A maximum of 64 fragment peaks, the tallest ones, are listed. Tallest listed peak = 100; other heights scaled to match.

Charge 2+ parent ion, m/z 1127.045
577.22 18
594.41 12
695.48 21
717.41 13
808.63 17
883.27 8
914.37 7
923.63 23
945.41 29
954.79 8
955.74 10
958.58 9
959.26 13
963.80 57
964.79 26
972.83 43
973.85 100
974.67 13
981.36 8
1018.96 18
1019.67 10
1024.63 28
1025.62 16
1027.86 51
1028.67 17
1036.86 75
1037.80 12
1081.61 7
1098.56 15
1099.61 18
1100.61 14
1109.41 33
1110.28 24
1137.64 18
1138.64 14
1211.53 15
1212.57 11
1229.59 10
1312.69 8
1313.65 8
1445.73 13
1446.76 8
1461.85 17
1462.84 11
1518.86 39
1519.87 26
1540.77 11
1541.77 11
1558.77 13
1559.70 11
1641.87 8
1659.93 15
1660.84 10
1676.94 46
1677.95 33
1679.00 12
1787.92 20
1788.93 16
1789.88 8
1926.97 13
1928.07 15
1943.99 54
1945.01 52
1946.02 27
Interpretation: C(+57.02)FGPDGTGPNILTDITKGVQY, 0.99
Mods: carbamidomethylation on C1
Explained intensity: 63%
Backbone bonds with an ion: 13 of 20
Organism: Homo sapiens
Annotated peaks: 577.22 is b(5); 594.41 is y(5); 695.48 is y(6); 717.41 is b(7)-H2O; 808.63 is y(7); 923.63 is y(8); 973.85 is y(19)(2+); 1024.63 is y(9); 1025.62 is y(9) isotope; 1036.86 is b(20)(2+); 1098.56 is b(11)-H2O; 1137.64 is y(10); 1138.64 is y(10) isotope; 1211.53 is b(12)-H2O; 1229.59 is b(12); 1312.69 is b(13)-H2O; 1313.65 is b(13)-NH3; 1445.73 is b(14); 1446.76 is b(14) isotope; 1461.85 is y(13); 1462.84 is y(13) isotope; 1518.86 is y(14); 1519.87 is y(14) isotope; 1540.77 is b(15)-H2O; 1558.77 is b(15); 1559.70 is b(15) isotope; 1641.87 is b(16)-H2O; 1659.93 is y(16)-NH3 or b(16); 1676.94 is y(16); 1677.95 is y(16) isotope; 1787.92 is b(17); 1788.93 is b(17) isotope; 1926.97 is b(19)-NH3; 1943.99 is b(19); 1945.01 is b(19) isotope; 1946.02 is y(19)

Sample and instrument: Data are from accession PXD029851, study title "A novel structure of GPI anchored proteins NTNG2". Organism(s): Homo sapiens. HA-NTNG2 expressed in Expi293F cells, released by PI-PLC, affinity-purified, SDS-PAGE, in-gel chymotrypsin digestion; nano reversed-phase C18 LC-MS/MS on LTQ Orbitrap Velos. The sample: strain: Expi293F; material: purified protein from PI-PLC-released cell supernatant; genotype: transient expression of HA-NTNG2; extract: HA affinity purification, in-gel chymotrypsin digest. Protease: chymotrypsin. Instrument | LTQ Orbitrap Velos. The fragment scans are low resolution (about ±0.5 m/z).